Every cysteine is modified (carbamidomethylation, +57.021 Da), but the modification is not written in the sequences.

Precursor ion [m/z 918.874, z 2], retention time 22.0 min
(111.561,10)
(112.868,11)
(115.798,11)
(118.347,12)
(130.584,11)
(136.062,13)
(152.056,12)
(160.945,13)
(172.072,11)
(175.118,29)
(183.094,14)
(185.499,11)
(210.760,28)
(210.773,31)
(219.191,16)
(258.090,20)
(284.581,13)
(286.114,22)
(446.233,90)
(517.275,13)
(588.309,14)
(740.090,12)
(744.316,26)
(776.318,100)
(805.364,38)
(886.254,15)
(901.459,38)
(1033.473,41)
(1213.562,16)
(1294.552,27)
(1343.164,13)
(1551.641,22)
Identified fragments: y1 +R = 175.118, y4 +PSS = 446.233, y5 +A = 517.275, y6 +A = 588.309, y8 +GC = 805.364, y10 +ID = 1033.473, y12 +NM[Oxidation] = 1294.552, y14 +PC = 1551.641, y14++ = 776.318, b2 +NG = 172.072, b3 +N = 286.114, y14-CH4SO++ = 744.316, internal-PC = 258.090
Proposed sequence: NGNPCNM[Oxidation]IDGCAAPSSR
Confidence in the match: very high
Formula: C69H113N25O28S3
Theoretical neutral mass: 1835.7349 Da
Cleavages seen: 9 of 16
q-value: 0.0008
Residues the ladder does not order: N1-G2, P4-C5, N6-M7, I8-D9, G10-C11, P14-S16

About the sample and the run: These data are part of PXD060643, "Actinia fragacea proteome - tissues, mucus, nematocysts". The sample was sourced from Actinia fragacea. Conditions of this sample: extract: SDT buffer protein extract, trypsin digest. The proteins underwent trypsin digestion. These spectra were measured on Q Exactive HF.